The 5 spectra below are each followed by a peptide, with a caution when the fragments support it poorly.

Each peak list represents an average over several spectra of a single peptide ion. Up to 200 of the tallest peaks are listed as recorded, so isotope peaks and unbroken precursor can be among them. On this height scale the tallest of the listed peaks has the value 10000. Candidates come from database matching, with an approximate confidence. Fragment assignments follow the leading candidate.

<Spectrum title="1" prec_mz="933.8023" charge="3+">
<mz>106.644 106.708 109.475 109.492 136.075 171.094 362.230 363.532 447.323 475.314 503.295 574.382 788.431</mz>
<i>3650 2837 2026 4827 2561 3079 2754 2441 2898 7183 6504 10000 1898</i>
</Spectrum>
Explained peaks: 136.075: immonium Y; 362.230: b1; 447.323: a2; 475.314: b2; 503.295: y5; 574.382: b3; 788.431: y8
Top hit: [+304.2054]-GLVPLVGSYDESW[+15.9949]C[+57.0215]QGLDGLASR, tentative, 60%

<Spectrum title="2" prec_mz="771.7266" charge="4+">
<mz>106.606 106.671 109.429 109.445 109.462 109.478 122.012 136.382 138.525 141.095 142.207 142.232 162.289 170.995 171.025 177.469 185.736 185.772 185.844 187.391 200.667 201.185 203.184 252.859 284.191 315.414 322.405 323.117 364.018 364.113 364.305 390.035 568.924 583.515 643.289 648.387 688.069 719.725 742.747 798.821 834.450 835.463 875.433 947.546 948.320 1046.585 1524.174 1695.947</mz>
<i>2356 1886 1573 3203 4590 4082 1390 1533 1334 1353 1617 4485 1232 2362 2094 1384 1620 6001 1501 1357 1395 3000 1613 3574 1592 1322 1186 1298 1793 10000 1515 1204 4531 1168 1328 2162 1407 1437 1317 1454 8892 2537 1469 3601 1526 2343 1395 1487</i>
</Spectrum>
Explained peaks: 648.387: b3; 834.450: b5; 835.463: b5 iso1; 947.546: b6; 1046.585: b7
Top hit: [+304.2054]-TLEADIVIVGVGAK[+304.2054]PLTSLFK[+304.2054], tentative, 60%

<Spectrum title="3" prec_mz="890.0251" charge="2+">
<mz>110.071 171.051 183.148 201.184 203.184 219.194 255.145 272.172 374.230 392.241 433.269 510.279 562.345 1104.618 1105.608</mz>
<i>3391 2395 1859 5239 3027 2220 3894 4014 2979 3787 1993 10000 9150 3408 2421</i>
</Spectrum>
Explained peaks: 110.071: immonium H; 255.145: y2-17; 272.172: y2; 392.241: b1; 510.279: y4; 562.345: b3; 1104.618: y10; 1105.608: y10 iso1
Top hit: [+304.2054]-SLGIPLVGLDTHPR, fairly confident, 90%
Modified residues: an iTRAQ 8-plex tag on the N-terminus | Calculated monoisotopic mass: 1778.0357 Da | Order not fixed by the main ion series: L2-G3, P5-D10, T11-H12, P13-R14

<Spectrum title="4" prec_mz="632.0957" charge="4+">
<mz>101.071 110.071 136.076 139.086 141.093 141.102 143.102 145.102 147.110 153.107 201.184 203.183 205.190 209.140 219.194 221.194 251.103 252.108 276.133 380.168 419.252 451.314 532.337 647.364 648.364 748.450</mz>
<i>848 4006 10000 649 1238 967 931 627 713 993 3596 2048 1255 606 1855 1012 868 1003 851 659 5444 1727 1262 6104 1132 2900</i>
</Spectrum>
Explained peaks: 101.071: immonium Q; 110.071: immonium H; 136.076: immonium Y; 252.108: int(NH); 276.133: int(FQ); 380.168: int(QNH); 419.252: b1; 451.314: y1; 532.337: b2; 647.364: b3; 648.364: b3 iso1; 748.450: y4
Top hit: [+304.2054]-NLDYQTLFQNHVPAEK[+304.2054], fairly confident, 90%
Modified residues: an iTRAQ 8-plex tag on the N-terminus and an iTRAQ 8-plex tag on K16 | Calculated monoisotopic mass: 2524.3535 Da | Order not fixed by the main ion series: Y4-V12, P13-E15

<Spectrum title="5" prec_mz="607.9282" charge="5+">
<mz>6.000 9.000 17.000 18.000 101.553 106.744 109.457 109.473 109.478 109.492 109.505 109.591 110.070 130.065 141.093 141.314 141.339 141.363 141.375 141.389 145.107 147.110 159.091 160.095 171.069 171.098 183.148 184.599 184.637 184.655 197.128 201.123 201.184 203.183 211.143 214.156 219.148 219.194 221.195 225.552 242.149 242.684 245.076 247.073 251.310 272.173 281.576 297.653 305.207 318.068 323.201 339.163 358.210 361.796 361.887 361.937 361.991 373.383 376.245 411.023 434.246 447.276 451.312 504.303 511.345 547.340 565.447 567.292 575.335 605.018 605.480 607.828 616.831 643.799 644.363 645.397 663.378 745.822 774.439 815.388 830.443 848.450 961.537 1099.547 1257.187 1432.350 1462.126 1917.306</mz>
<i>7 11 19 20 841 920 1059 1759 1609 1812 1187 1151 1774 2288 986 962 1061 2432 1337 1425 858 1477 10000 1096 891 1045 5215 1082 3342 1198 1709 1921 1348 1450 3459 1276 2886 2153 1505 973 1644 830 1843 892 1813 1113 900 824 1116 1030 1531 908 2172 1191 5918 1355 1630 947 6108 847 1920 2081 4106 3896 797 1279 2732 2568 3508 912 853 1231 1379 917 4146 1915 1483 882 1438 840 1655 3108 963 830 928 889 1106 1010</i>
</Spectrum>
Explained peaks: 110.070: immonium H; 159.091: immonium W; 160.095: immonium W iso1; 305.207: tag ion; 323.201: y3(2+); 358.210: int(PLF); 376.245: b1; 447.276: b2; 451.312: y1; 504.303: b3; 547.340: a4; 567.292: y7(2+); 575.335: b4; 616.831: y8(2+); 644.363: b5-18; 645.397: y3; 774.439: y4; 830.443: b6-18; 848.450: b6; 961.537: b7
Top hit: [+304.2054]-AAGASWIQLDEPLFVMDLEGHK[+304.2054], confident, 99%
Modified residues: an iTRAQ 8-plex tag on the N-terminus and an iTRAQ 8-plex tag on K22 | Calculated monoisotopic mass: 3034.6048 Da | Order not fixed by the main ion series: S5-W6, Q8-F14, M16-L18, G20-H21

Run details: Biological source: Arabidopsis thaliana. Precursors were fragmented using HCD.